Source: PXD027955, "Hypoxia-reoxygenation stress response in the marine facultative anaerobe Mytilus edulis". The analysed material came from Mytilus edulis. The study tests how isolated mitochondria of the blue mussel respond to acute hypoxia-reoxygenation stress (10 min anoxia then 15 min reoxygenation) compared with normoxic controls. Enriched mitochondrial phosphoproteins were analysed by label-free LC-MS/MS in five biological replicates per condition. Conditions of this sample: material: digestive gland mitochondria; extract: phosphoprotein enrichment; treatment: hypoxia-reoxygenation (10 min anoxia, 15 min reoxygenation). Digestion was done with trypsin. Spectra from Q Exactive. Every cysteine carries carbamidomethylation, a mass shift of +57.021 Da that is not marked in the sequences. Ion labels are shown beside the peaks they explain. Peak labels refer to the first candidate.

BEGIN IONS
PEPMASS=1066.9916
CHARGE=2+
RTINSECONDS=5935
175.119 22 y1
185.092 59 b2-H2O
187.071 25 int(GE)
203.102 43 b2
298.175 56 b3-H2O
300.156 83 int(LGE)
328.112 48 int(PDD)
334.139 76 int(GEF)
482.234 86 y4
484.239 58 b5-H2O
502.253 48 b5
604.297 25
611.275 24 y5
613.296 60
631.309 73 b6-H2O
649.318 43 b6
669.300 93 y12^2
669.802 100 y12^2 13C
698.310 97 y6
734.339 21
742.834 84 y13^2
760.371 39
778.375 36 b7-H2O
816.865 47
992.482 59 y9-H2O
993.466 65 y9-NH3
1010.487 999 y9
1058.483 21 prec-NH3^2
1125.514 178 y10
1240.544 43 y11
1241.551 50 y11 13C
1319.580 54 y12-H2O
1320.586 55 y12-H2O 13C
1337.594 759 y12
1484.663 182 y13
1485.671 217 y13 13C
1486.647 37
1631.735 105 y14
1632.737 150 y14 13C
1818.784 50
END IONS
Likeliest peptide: TTLGEFFPDDPSKSESYGR
Probability correct: 99%
Mods: none; Error: -0.6 ppm; Backbone bonds with an ion: 11 of 18; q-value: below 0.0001; Order taken from the database: L3-E5, P11-K13, S16-G18